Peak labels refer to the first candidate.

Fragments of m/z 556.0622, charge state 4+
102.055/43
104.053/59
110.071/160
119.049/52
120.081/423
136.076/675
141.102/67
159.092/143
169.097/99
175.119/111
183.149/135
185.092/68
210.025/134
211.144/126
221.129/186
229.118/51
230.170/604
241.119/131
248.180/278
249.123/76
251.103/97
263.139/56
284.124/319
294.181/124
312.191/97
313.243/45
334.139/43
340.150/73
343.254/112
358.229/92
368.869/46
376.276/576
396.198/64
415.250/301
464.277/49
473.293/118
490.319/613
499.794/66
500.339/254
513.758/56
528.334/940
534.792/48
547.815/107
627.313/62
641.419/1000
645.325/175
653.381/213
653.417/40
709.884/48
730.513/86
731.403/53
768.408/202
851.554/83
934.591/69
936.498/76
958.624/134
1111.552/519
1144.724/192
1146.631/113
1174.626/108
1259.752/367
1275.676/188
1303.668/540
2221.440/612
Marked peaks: 376.276: y1; 490.319: y2; 653.381: y3; 768.408: y4; 936.498: y6; 358.229: b1; 415.250: b2; 528.334: b3; 641.419: b4; 851.554: b6; 473.293: y2-NH3; 934.591: b7-H2O; 500.339: a3; 141.102: internal PA-CO; 169.097: internal PA; 183.149: internal LP-CO; 211.144: internal LP; 221.129: internal TF-CO; 249.123: internal TF; 284.124: internal ADP; 294.181: internal PLT-H2O; 312.191: internal PLT; 334.139: internal FAD; 645.325: internal PLTFAD; 120.081: imm. F; 136.076: imm. Y; 230.170: intact tag
Match: (tmt)-QGLLPLTFADPADYNK(tmt)
Estimated probability: 0.99
Runners-up: none in contention
Mods: a TMT 6/10/11-plex tag on the N-terminus and a TMT 6/10/11-plex tag on K16
Molecular formula: C97[13C]8H163N21[15N]2O29
Error: +0.0 ppm
Explained intensity: 60%
Backbone bonds with an ion: 10 of 15
Source protein: Aconitate hydratase, mitochondrial (ACO2, Q99798)
Residues: 702-717
Precursor neutral mass: 2220.220 Da

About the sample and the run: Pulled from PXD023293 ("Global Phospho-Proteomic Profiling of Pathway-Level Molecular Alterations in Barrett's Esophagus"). Species sampled: Homo sapiens. Sample conditions: material: esophageal biopsy; multiplexed: Barrett's esophagus, paired adjacent normal and non-Barrett's control biopsies. Cleavage enzyme: trypsin. Mass spectrometer: Q Exactive HF-X. Note that fragments of known charge are reported as if singly charged.